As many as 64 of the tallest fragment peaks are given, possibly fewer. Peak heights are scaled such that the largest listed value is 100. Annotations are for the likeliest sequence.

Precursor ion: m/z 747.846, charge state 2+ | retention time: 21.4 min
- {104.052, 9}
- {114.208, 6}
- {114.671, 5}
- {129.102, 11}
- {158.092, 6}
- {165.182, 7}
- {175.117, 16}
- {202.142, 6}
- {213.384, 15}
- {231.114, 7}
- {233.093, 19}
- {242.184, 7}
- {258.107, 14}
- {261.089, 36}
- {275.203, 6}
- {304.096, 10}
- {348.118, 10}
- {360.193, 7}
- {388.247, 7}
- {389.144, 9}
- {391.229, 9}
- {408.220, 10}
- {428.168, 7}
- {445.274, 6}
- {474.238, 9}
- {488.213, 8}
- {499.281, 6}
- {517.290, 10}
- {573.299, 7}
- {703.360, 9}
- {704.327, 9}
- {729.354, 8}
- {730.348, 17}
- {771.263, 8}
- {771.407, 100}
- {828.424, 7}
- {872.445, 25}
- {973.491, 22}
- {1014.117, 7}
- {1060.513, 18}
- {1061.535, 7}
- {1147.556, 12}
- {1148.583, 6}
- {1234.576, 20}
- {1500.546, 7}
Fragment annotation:
175.117,y1 +R
360.193,y3 +AN
474.238,y4 +N
573.299,y5 +V
771.407,y7 +PT
872.445,y8 +T
973.491,y9 +T
1060.513,y10 +S
1147.556,y11 +S
1234.576,y12 +S
261.089,b2 +ME
348.118,b3 +S
158.092,y1-NH3
233.093,a2
104.052,imm. M
Top hit: MESSSTTPTVNANR
How sure: secure
Alternative assignments: none
Elemental formula: C58H99N19O25S
Matched intensity: 56%
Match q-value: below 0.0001
Order not fixed by the main ion series: M1-E2, P8-T9, A12-N13

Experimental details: The sample originates from Maribacter sp. MAR_2009_72. Sample details: strain: MAR_2009_72 (DSM 29384); material: cells; medium: HaHa_100V with 0.3 g/L casamino acids; treatment: galactose; dose: 2 g/L; time: harvest at OD600 0.25. Digestion protease: trypsin. MS instrument: Q Exactive HF | fragmentation: HCD.